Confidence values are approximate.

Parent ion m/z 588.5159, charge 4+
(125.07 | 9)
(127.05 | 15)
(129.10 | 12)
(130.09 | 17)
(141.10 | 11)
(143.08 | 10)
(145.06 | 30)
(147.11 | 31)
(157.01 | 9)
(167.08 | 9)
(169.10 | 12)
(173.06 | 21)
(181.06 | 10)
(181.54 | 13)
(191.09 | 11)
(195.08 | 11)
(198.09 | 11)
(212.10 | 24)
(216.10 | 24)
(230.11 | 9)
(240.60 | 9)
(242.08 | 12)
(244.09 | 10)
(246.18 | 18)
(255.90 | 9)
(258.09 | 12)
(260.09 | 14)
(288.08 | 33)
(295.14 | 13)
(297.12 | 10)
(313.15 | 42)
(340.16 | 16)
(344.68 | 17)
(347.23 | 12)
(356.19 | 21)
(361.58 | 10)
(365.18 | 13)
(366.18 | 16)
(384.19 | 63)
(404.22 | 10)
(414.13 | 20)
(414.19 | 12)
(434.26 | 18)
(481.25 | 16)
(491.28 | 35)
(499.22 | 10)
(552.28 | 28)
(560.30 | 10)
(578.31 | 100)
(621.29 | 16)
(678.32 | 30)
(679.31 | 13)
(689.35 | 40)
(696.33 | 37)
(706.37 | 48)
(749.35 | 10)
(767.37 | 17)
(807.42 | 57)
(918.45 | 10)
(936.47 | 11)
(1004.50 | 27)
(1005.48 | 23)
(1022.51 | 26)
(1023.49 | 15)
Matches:
1. APNTPASGAN(deam)GDGSMSQTQSGSTVK [98%]
Calculated monoisotopic mass: 2350.0343 Da
Mass error: +0.1 ppm
Bond coverage: 15 of 24
Source protein: Protease 1 (P15636)
Position in protein: 287-311
Precursor neutral mass: 2350.034 Da
Order taken from the database: A1-P2, N3-T4, S7-G8, N10-M15, S16-Q17
Fragment annotation: 147.11 = y1; 246.18 = y2; 347.23 = y3; 434.26 = y4; 491.28 = y5; 578.31 = y6; 706.37 = y7; 807.42 = y8; 404.22 = y8(2+); 1022.51 = y10; 169.10 = b2; 384.19 = b4; 481.25 = b5; 552.28 = b6; 696.33 = b8; 767.37 = b9; 129.10 = y1-H2O; 130.09 = y1-NH3; 560.30 = y6-H2O; 689.35 = y7-NH3; 344.68 = y7-H2O(2+); 918.45 = y9-NH3; 1004.50 = y10-H2O; 1005.48 = y10-NH3; 366.18 = b4-H2O; 621.29 = b7-H2O; 678.32 = b8-H2O; 679.31 = b8-NH3; 749.35 = b9-H2O; 141.10 = a2; 356.19 = a4; 127.05 = internal SG-H2O; 145.06 = internal SG; 173.06 = internal N(deam)G; 198.09 = internal NT-H2O; 212.10 = internal PN; 216.10 = internal NT; 230.11 = internal QT; 242.08 = internal DGS-H2O; 244.09 = internal GAN(deam); 260.09 = internal DGS; 288.08 = internal N(deam)GD; 295.14 = internal PNT-H2O; 313.15 = internal PNT; 499.22 = internal PASGAN(deam)

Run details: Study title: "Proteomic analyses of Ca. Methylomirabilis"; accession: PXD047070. This one is from Methylomirabilis (SeqCode). Biomass ground in liquid nitrogen, lysed with protease inhibitors, sonicated; proteins reduced, alkylated, trypsin digested, C18 desalted; nanoLC C18 80 min gradient, Orbitrap data-dependent acquisition, m/z 350-1200. The peptides result from digestion with trypsin. Fragmentation type: HCD.